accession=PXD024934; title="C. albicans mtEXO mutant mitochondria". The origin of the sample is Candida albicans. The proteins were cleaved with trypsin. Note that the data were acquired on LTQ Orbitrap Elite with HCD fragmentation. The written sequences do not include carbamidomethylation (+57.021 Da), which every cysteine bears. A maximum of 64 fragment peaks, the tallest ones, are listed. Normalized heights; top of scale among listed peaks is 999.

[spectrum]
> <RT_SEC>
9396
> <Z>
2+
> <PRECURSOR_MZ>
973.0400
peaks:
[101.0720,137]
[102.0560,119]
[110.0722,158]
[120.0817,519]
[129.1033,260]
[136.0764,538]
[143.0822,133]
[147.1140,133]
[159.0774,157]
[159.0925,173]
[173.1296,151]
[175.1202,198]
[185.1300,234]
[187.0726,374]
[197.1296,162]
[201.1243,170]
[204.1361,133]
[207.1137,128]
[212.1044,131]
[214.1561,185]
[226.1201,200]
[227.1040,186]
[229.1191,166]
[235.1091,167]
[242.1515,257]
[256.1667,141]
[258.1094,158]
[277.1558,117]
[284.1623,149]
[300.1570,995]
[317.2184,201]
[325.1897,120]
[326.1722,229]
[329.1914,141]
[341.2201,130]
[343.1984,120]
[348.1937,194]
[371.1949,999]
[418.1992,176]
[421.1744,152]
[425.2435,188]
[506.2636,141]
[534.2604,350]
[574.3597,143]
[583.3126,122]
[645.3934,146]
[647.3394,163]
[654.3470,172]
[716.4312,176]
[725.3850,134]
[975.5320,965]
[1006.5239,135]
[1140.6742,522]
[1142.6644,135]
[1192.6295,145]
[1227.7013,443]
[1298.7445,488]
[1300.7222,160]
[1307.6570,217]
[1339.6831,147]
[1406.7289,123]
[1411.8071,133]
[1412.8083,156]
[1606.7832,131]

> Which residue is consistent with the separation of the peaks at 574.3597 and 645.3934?
Gap of 71.0337 observed, consistent with residue mass 71.0371 for alanine (A).

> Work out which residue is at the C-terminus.
Lysine (K)

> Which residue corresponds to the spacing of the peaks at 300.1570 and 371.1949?
The gap equals 71.0379 and corresponds to alanine (A), which has a residue mass of 71.0371.

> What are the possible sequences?
* DALAYLASPEVVAASAVLGK (prob. 0.99)

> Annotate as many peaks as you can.
102.0560 Imm-E, 129.1033 y1-H2O, 136.0764 Imm-Y, 143.0822 int. AA, 147.1140 y1, 159.0774 a2, 185.1300 int. AL, 187.0726 b2, 201.1243 int. EV-CO, 204.1361 y2, 207.1137 int. AY-CO, 227.1040 int. PE, 229.1191 int. EV, 235.1091 int. AY, 242.1515 int. VAA, 256.1667 int. ALA, 277.1558 int. YL, 300.1570 b3, 317.2184 y3, 326.1722 int. PEV, 341.2201 int. VVAA, 343.1984 a4, 348.1937 int. LAY, 371.1949 b4, 425.2435 int. PEVV, 506.2636 a5, 534.2604 b5, 574.3597 y6, 645.3934 y7, 647.3394 b6, 716.4312 y8, 1140.6742 y12, 1227.7013 y13, 1298.7445 y14, 1411.8071 y15, 1412.8083 y15 iso1

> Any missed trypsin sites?
No, none.

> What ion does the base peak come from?
The signal at m/z 371.1949 corresponds to b4, namely the first 4 residues (DALA), charge 1+.

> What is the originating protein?
Homoaconitase, mitochondrial (LYS4, Q5A644), residues 430 to 449.